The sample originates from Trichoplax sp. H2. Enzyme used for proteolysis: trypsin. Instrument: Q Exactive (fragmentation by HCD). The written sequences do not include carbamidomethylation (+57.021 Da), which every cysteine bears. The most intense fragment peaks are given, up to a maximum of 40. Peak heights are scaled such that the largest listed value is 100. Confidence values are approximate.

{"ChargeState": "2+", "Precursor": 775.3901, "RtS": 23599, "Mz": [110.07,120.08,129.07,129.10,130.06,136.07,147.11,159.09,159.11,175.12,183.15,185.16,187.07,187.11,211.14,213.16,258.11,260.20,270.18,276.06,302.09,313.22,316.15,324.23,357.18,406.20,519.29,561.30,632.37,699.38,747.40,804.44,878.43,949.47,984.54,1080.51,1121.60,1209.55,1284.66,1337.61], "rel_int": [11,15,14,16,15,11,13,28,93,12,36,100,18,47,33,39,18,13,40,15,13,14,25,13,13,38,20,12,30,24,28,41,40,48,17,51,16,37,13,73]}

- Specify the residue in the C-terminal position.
  That is arginine (R).

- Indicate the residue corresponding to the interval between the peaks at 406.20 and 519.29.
  For a gap of 113.09, the match is leucine or isoleucine (L/I), with residue mass 113.08.

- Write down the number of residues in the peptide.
  The peptide is 15 residues long.

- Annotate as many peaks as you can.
  y1 +R: 175.12
y4 +SSG: 406.20
y5 +I: 519.29
y6 +L: 632.37
y7 +D: 747.40
y8 +M: 878.43
y9 +A: 949.47
y10 +M: 1080.51
y11 +E: 1209.55
y13 +GA: 1337.61
b2 +LV: 213.16
b3 +G: 270.18
a2: 185.16
internal GA: 129.07
internal GAE: 258.11
internal VGAE: 357.18

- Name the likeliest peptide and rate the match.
  * LVGAEMAMDLISSGR | 99%

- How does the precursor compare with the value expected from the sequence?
  The calculated m/z is 775.3893, so the error is +1.1 ppm.

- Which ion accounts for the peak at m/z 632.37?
  m/z 632.37 represents y6, namely the last 6 residues (LISSGR), charge 1+.

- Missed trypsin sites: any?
  None present.

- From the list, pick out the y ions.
  y1, y4, y5, y6, y7, y8, y9, y10, y11 and y13.